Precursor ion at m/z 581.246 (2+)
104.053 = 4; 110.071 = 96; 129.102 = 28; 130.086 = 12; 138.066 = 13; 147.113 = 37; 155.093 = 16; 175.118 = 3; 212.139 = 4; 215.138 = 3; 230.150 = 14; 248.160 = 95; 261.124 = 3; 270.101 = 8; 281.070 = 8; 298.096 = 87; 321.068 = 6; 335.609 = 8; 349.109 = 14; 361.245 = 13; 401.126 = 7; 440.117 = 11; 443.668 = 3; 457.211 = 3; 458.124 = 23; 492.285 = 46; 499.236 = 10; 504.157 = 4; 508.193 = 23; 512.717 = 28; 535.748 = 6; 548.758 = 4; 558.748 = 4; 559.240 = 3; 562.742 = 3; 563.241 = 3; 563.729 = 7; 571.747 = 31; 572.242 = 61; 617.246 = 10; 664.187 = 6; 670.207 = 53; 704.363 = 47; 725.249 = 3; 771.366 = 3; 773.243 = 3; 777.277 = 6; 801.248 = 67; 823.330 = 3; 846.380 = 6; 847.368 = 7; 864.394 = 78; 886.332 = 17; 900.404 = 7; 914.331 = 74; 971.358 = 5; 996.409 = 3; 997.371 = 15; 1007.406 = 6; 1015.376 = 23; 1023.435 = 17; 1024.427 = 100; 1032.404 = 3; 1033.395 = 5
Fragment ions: 147.113 = y1; 248.160 = y2; 361.245 = y3; 492.285 = y4; 704.363 = y6; 864.394 = y7; 1024.427 = y8; 512.717 = y8 2+; 298.096 = b2; 458.124 = b3; 670.207 = b5; 335.609 = b5 2+; 801.248 = b6; 401.126 = b6 2+; 914.331 = b7; 1015.376 = b8; 508.193 = b8 2+; 129.102 = y1-H2O; 130.086 = y1-NH3; 230.150 = y2-H2O; 846.380 = y7-H2O; 847.368 = y7-NH3; 1007.406 = y8-NH3; 440.117 = b3-H2O; 997.371 = b8-H2O; 270.101 = a2; 886.332 = a7; 572.242 = prec-H2O 2+; 215.138 = IT internal; 321.068 = C[Carbamidomethyl]C[Carbamidomethyl] internal; 457.211 = PDMI internal; 504.157 = C[Carbamidomethyl]PDM internal; 104.053 = immonium M; 110.071 = immonium H
ID: HC[Carbamidomethyl]C[Carbamidomethyl]PDMITK
Assignment confidence: 99%
Molecular formula: C46H76N14O15S3
Calculated mass: 1160.4777 Da
Matched intensity: 84%

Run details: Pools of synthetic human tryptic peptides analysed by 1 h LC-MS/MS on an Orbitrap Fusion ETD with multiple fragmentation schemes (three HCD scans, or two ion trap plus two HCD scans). Sample details: run type: standard. Fragmentation used: HCD. Sample: chemically synthesised peptides.